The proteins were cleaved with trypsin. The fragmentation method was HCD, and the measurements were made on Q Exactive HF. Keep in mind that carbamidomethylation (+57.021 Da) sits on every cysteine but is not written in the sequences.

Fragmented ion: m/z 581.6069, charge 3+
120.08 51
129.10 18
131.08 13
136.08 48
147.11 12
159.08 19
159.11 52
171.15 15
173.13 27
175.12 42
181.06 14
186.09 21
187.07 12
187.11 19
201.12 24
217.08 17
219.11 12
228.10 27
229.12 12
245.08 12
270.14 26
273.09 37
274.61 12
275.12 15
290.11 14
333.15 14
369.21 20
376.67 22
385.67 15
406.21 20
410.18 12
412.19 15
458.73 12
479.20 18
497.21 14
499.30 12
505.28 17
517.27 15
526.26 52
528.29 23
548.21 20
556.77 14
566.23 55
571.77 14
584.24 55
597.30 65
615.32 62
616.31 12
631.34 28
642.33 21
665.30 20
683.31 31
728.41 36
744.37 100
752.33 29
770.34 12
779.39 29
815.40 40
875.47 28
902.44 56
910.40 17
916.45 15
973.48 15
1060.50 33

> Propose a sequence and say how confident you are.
{"HGGSASSVSASAFASTYR": "high"}

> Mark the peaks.
175.12 (y1), 526.26 (y4), 597.30 (y5), 744.37 (y6), 815.40 (y7), 902.44 (y8), 973.48 (y9), 1060.50 (y10), 410.18 (b5), 497.21 (b6), 584.24 (b7), 683.31 (b8), 770.34 (b9), 385.67 (b9^2), 479.20 (b6-18), 566.23 (b7-18), 665.30 (b8-18), 333.15 (b8-18^2), 752.33 (b9-18), 376.67 (b9-18^2), 412.19 (b10-18^2), 910.40 (b11-18), 131.08 (int SA-28), 159.08 (int SA), 159.11 (int SV-28), 187.11 (int SV), 219.11 (int AF), 120.08 (imm(F)), 136.08 (imm(Y))